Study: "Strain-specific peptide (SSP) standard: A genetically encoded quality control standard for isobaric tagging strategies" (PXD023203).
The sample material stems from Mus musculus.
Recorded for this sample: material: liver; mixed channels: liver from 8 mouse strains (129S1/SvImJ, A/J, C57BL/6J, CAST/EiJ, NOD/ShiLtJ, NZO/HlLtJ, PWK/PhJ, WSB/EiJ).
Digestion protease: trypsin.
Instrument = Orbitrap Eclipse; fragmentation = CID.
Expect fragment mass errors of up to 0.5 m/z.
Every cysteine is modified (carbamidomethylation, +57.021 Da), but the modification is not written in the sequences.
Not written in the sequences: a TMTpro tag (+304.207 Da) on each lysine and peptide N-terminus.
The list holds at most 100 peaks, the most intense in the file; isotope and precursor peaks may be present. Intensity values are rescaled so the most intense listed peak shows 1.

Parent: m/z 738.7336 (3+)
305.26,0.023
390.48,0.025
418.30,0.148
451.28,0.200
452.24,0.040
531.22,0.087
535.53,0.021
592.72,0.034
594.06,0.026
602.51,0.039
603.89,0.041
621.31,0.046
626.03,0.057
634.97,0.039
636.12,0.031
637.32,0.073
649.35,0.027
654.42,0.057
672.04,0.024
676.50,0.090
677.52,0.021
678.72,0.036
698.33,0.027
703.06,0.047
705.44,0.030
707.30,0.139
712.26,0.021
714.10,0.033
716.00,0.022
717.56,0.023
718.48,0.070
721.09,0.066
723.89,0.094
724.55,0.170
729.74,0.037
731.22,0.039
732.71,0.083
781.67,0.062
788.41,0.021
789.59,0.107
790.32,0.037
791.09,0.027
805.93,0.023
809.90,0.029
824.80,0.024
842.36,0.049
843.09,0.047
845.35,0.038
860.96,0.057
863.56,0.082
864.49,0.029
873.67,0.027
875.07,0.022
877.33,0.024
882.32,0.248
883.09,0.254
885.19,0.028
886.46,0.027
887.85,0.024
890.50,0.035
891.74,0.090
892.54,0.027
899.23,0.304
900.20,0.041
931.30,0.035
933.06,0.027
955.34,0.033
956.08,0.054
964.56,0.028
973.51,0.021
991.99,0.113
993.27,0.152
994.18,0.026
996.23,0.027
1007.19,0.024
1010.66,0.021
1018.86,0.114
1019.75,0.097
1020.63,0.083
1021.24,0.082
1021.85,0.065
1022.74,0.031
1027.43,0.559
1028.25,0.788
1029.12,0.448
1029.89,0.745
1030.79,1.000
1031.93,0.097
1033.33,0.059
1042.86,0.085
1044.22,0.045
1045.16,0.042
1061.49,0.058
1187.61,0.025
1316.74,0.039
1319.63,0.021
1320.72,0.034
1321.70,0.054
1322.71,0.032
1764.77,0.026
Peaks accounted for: no assignments
Best candidate: not identified
Precursor neutral mass: 2213.179 Da